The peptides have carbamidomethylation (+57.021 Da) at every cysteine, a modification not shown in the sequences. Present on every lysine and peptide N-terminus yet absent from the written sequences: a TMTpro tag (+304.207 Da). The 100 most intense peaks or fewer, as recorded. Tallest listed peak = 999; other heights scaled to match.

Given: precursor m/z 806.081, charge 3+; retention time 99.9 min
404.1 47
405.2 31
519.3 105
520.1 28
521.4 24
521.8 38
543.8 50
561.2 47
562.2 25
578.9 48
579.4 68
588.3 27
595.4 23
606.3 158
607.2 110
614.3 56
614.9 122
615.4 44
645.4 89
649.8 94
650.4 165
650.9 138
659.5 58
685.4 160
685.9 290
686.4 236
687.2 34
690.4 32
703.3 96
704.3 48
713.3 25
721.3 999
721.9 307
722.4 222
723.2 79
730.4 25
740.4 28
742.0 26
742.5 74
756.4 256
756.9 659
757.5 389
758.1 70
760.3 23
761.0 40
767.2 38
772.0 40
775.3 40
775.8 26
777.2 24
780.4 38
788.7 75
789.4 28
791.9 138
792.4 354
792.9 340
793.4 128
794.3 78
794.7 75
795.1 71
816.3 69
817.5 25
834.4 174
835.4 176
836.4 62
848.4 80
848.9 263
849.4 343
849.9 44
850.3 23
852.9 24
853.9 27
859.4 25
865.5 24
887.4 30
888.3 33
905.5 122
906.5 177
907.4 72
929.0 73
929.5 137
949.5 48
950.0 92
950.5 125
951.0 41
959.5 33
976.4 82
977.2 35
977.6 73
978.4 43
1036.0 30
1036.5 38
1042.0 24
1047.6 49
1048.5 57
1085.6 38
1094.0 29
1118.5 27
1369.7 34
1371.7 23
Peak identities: 404.1 is y4+; 519.3 is y5+; 520.1 is y5+ 13C; 595.4 is y13++; 606.3 is y6+; 645.4 is b4+; 650.4 is b11++; 685.4 is b12++; 703.3 is y7-H2O+; 721.3 is y7+; 742.5 is b5+; 756.4 is b14++; 792.4 is b15++; 834.4 is y8+; 848.9 is b16++; 905.5 is y9+; 906.5 is b17++; 950.0 is b18++; 976.4 is y10+; 977.2 is y10+ 13C; 1047.6 is y11+; 1085.6 is b8+; 1118.5 is y12+; 1369.7 is b12+
Putative IDs: {"ALGVPEDVAAAAAAALDSDGDGR": "99%"}
PTMs: only the fixed ones
Chemical formula: C95[13C]7H167N27[15N]2O38
Theoretical neutral mass: 2415.2202 Da
Bond coverage: 13 of 22
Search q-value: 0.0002
Protein: Putative calcium binding protein (KY5_3550c, A0A291QAI0)
Species: Streptomyces formicae
Observed mass: 2415.221 Da

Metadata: Source organism: Streptomyces formicae. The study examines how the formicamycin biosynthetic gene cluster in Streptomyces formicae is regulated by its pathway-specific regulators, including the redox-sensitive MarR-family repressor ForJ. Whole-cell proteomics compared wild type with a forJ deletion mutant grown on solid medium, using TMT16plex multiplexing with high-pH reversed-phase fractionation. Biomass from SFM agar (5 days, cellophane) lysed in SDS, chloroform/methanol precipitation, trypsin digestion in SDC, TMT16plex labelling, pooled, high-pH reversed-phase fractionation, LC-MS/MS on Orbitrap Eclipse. Proteolysis was carried out with trypsin. MS instrument: Orbitrap Eclipse | fragmentation: CID. Expect fragment mass errors of up to 0.5 m/z.